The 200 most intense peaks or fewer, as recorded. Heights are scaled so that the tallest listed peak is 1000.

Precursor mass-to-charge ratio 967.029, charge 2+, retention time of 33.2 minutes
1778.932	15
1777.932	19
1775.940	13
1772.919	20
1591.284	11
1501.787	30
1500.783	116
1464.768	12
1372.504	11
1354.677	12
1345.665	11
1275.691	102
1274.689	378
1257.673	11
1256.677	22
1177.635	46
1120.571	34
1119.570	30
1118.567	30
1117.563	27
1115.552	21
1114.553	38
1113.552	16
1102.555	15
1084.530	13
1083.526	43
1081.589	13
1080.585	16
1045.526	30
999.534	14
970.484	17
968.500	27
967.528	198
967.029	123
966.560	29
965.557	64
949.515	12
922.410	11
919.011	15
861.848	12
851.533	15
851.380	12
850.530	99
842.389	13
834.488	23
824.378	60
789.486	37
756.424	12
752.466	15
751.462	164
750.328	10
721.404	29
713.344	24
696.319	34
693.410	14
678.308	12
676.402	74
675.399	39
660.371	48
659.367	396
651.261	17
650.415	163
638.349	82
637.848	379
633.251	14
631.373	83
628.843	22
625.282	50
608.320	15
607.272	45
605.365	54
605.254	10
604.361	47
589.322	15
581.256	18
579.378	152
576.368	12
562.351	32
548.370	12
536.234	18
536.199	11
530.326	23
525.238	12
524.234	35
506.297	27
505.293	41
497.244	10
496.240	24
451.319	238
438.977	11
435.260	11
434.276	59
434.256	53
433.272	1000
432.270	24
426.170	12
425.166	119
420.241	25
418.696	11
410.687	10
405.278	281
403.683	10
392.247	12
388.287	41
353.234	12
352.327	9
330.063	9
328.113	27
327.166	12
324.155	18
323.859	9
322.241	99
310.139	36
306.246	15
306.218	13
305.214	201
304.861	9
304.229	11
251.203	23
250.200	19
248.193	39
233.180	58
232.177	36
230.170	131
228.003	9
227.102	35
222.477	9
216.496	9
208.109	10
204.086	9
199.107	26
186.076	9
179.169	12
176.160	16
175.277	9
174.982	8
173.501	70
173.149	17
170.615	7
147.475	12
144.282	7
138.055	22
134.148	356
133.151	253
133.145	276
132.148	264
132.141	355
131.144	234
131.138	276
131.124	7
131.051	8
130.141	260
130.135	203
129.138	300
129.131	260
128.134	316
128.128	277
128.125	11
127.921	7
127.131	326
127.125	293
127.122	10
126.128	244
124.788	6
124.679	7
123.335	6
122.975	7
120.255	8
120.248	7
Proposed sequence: [+304.2071]-QPEPPDDVTAQK[+304.2071]
Confidence: 99%
Chemical formula: C72[13C]14H139N17[15N]4O28 | Theoretical neutral mass: 1932.0450 Da | Explained intensity: 81% | Neutral mass: 1932.043 Da | Order not fixed by the main ion series: none
Peak labels:
126.128  reporter
127.122  reporter
127.125  reporter
127.131  reporter
128.125  reporter
128.128  reporter
128.134  reporter
129.131  reporter
129.138  reporter
130.135  reporter
130.141  reporter
131.138  reporter
131.144  reporter
132.141  reporter
132.148  reporter
133.145  reporter
133.151  reporter
134.148  reporter
199.107  int PE-CO
227.102  int PE
305.214  whole tag
306.218  whole tag 13C
310.139  int PPD
324.155  int PEP
328.113  int PDD
405.278  a1
425.166  int PPDD
426.170  int PPDD 13C
433.272  b1
434.276  b1 13C
451.319  y1
524.234  int PPDDV
525.238  int PPDDV 13C
530.326  b2
536.234  int PEPPD
562.351  y2-NH3
579.378  y2
589.322  y8 2+
625.282  int PPDDVT
628.843  y9-H2O 2+
631.373  a3
637.848  y9 2+
638.349  y9 2+ 13C
650.415  y3
651.261  int PEPPDD
659.367  b3
660.371  b3 13C
751.462  y4
752.466  y4 13C
756.424  b4
850.530  y5
851.533  y5 13C
967.029  parent 2+
967.528  parent 2+ 13C
1080.585  y7
1081.589  y7 13C
1083.526  b7
1084.530  b7 13C
1177.635  y8
1256.677  y9-H2O
1257.673  y9-H2O 13C
1274.689  y9
1275.691  y9 13C
1354.677  b10
1500.783  y11
1501.787  y11 13C

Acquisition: Species sampled: Rattus norvegicus. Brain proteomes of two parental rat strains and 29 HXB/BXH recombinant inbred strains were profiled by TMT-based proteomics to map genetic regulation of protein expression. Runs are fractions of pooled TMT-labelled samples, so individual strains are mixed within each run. The sample: material: whole brain. Enzymatic digestion was performed using trypsin. Spectra were recorded on Orbitrap Fusion using HCD fragmentation.